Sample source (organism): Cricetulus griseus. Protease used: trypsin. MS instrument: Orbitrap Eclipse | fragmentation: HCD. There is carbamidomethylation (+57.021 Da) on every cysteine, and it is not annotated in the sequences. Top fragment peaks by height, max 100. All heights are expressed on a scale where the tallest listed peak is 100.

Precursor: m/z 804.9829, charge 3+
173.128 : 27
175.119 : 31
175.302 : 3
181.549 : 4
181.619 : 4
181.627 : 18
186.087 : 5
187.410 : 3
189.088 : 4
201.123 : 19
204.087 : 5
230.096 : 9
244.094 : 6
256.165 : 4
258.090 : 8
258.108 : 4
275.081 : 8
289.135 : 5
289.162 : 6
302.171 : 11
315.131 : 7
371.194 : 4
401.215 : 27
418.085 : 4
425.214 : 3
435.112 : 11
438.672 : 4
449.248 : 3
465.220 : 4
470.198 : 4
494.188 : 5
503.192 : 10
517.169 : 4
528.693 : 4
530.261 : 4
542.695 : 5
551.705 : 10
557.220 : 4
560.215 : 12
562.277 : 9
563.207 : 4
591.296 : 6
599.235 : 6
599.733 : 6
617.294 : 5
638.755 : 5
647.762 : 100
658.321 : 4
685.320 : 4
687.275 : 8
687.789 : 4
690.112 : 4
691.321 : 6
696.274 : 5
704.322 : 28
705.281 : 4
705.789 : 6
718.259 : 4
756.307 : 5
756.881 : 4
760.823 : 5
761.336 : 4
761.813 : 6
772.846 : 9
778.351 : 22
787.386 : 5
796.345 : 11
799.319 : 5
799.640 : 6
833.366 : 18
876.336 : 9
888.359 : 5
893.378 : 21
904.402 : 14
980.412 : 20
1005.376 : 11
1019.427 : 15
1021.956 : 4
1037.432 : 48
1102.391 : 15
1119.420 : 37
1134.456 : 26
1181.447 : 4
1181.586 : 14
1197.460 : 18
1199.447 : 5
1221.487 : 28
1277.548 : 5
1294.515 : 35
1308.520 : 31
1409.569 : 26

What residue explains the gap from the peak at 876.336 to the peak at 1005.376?
Gap of 129.040 observed, consistent with residue mass 129.043 for glutamate (E).

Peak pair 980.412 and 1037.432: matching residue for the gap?
Here the gap is 57.020, a match for glycine (G) with its residue mass of 57.021.

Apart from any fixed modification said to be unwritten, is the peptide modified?
No.

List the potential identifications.
CNCKPTDENPCGSDSECLNR
Match probability: 99%

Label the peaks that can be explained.
y1 at 175.119, int PC-CO at 230.096, int EN at 244.094, int PC at 258.090, b2 at 275.081, int CK at 289.135, y2 at 289.162, b3-NH3 at 418.085, b3 at 435.112, b7++ at 438.672, b8-H2O++ at 494.188, b8++ at 503.192, int PCGSD at 517.169, b9-NH3++ at 551.705, int PTDEN at 557.220, b9++ at 560.215, y4 at 562.277, b4 at 563.207, y10++ at 599.235, b10-H2O++ at 599.733, y11-H2O++ at 638.755, y11++ at 647.762, y5 at 691.321, y12-NH3++ at 696.274, y6 at 778.351, b7 at 876.336, y7 at 893.378, y8 at 980.412, b8 at 1005.376, y9-H2O at 1019.427, y9 at 1037.432, b9-NH3 at 1102.391, b9 at 1119.420, y10 at 1197.460, b10-NH3 at 1199.447, y11 at 1294.515

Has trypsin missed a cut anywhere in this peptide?
None were missed.

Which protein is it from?
Histone-lysine N-methyltransferase NSD2 (Nsd2, A0A8C2QEJ5), residues 1015 to 1034 (not unique: other genes encoding it, 1).

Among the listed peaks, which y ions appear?
y1, y2, y4, y5, y6, y7, y8, y9, y10 and y11.

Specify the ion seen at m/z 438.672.
The peak at m/z 438.672 is assigned to b7++, which represents the first 7 residues (CNCKPTD), charge 2+.